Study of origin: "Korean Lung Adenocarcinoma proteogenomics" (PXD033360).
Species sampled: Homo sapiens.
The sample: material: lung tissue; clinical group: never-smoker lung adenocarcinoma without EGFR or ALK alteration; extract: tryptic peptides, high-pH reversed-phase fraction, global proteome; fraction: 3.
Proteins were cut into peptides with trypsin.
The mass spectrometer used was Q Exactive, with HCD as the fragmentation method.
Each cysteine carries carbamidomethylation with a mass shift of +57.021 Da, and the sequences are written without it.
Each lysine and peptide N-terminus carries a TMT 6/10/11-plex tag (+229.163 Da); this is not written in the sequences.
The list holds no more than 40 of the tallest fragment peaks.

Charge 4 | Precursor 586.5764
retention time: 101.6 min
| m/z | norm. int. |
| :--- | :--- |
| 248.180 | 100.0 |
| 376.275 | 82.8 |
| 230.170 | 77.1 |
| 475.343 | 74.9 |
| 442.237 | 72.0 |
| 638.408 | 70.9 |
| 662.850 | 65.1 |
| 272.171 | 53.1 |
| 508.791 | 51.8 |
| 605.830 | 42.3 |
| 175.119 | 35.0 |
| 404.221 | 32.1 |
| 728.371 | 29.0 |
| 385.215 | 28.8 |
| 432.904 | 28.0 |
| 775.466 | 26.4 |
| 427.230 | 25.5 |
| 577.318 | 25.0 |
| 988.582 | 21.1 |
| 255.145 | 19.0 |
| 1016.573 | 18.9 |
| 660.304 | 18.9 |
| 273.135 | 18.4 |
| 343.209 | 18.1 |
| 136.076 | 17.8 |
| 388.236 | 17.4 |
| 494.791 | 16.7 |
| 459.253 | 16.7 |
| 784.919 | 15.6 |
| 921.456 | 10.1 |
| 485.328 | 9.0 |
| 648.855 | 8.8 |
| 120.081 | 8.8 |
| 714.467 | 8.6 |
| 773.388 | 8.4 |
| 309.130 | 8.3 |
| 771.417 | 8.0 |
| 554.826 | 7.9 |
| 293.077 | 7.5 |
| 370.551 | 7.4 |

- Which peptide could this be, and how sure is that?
  ERPAYAVHGNMLHYVK (confidence 99%)

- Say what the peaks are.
  136.08 = imm. Y; 230.17 = intact tag; 309.13 = int. HGN; 376.28 = y1; 385.22 = b8+++; 388.24 = y4++; 404.22 = b9+++; 442.24 = b10+++; 459.25 = b6++; 475.34 = y2; 508.79 = b7++; 577.32 = b8++; 605.83 = b9++; 638.41 = y3; 662.85 = b10++; 728.37 = b11++; 775.47 = y4; 784.92 = b12++; 988.58 = a7; 1016.57 = b7